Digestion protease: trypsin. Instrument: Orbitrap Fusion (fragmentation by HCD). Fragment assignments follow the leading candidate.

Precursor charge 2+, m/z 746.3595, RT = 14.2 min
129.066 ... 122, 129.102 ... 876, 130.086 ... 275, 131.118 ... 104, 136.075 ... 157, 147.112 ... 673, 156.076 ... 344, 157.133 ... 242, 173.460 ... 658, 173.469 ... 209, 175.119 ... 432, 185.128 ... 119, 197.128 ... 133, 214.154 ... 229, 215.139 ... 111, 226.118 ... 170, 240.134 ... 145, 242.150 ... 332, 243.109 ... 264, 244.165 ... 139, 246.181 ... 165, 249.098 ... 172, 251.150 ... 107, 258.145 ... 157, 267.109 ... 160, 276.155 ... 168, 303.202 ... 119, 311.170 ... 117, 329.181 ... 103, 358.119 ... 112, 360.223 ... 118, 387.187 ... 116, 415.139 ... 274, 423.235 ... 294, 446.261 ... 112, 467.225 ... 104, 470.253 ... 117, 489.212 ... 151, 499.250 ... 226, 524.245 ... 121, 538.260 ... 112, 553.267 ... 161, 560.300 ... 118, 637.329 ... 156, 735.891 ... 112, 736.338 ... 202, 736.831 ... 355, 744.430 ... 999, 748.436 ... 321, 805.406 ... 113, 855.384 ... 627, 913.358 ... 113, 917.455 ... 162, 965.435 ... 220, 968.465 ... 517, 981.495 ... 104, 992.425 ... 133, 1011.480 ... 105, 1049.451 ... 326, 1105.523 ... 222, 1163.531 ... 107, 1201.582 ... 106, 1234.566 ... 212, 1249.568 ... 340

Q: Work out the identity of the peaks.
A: 175.119 y(1) +R, 423.235 y(3) +FT, 538.260 y(4) +D, 855.384 y(7) +STE, 968.465 y(8) +L, 1105.523 y(9) +H, 553.267 y(9)²⁺, 1234.566 y(10) +E, 258.145 b(2) +KE, 387.187 b(3) +E, 524.245 b(4) +H, 637.329 b(5) +L, 240.134 b(2)-H2O, 467.225 int. EHLS

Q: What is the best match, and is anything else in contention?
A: {"KEEHLSTEDFTR": "confident, 99%"}

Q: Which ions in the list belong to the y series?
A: y1, y3, y4, y7, y8, y9 and y10.